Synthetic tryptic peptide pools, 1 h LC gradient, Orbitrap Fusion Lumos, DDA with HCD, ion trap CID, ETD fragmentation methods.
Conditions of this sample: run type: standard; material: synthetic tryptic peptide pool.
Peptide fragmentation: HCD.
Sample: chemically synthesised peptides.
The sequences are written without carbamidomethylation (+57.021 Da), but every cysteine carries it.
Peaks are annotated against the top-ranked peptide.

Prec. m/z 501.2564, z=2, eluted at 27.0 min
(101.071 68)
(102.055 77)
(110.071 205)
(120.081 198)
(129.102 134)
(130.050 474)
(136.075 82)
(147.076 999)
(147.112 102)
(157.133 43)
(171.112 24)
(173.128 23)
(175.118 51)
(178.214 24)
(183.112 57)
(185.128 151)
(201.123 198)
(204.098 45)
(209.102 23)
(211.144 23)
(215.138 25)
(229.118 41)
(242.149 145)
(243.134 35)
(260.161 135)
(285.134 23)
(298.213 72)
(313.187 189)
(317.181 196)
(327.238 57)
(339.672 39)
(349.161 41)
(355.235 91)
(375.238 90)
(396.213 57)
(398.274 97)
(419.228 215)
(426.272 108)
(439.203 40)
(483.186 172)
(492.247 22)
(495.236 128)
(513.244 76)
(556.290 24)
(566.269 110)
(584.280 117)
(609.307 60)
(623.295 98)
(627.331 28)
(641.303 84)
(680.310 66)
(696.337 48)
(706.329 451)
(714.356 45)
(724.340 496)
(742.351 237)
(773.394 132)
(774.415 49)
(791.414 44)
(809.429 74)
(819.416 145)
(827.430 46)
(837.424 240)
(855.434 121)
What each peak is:
147.08 y1 +Q
260.16 y2 +L
773.39 y7
229.12 b2 +EV
513.24 b4 +FH
584.28 b5 +A
641.30 b6 +G
742.35 b7 +T
855.43 b8 +L
130.05 y1-NH3
242.15 y2-H2O
243.13 y2-NH3
495.24 b4-H2O
566.27 b5-H2O
623.30 b6-H2O
724.34 b7-H2O
837.42 b8-H2O
102.06 a1
201.12 a2
556.29 a5
714.36 a7
827.43 a8
492.25 parent-H2O 2+
209.10 internal HA
215.14 internal TL
285.13 internal FH
101.07 imm. Q
110.07 imm. H
120.08 imm. F
Proposed sequence: EVFHAGTLQ (prob. 99%)
Formula: C45H68N12O14 | Precursor error: +0.5 ppm | Matched intensity: 59% | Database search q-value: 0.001 | Precursor neutral mass: 1000.498 Da | Cleavage: one end was not made by the enzyme | Residues whose order the peaks leave open: E1-V2, F3-H4